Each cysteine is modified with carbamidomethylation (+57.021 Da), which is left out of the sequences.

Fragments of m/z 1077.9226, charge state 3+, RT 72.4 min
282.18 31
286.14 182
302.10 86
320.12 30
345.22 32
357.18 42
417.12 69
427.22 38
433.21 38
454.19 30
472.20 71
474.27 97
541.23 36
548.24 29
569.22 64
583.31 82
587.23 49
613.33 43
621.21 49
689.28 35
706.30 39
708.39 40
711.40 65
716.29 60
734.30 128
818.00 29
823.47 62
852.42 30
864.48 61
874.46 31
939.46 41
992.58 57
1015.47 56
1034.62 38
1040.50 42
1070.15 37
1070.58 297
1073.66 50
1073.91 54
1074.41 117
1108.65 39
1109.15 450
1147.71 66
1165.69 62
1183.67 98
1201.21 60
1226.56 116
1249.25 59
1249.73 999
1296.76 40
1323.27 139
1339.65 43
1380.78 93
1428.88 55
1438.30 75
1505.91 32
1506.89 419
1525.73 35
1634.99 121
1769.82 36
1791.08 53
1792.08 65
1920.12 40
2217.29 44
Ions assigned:
345.22 y3 +GLR
474.27 y4 +E
874.46 y8
1070.58 y10 +PV
1183.67 y11 +L
1296.76 y12 +L
1506.89 y14 +PL
1634.99 y15 +K
818.00 y15 2+
1791.08 y17 +GV
1920.12 y18 +E
2217.29 y21 +PTV
1109.15 y21 2+
1165.69 y22 2+ +L
1201.21 y23 2+ +A
1249.73 y24 2+ +P
1323.27 y25 2+ +F
1380.78 y26 2+ +D
1438.30 y27 2+ +D
286.14 b3 +GLD
357.18 b4 +A
472.20 b5 +D
587.23 b6 +D
734.30 b7 +F
1015.47 b10 +PAL
454.19 b5-H2O
569.22 b6-H2O
716.29 b7-H2O
706.30 a7
282.18 int PAL
302.10 int DAD
417.12 int DADD
427.22 int PTVE
583.31 int PTVEGV
1792.08 y17 iso1
Leading candidate: GLDADDFPALPTVEGVKPLLLPVATLN[+0.9840]EGLR
Certainty: strong
Mods: deamidation on N27
Calculated monoisotopic mass: 3230.7438 Da
Share of listed intensity explained: 75%
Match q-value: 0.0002
Protein: Beta sliding clamp (dnaN, P72856)
Taxon: Synechocystis sp.
Observed mass: 3230.746 Da

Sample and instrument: Sample species: Synechocystis sp. PCC 6803 substr. GT-I. Experimental condition: strain: PCC 6803 substrain GT-I; material: cells; medium: BG-11; setting: turbidostat photobioreactor, artificial day-night light regime, 7% CO2. Protease used: trypsin. MS instrument: Q Exactive HF | fragmentation: HCD.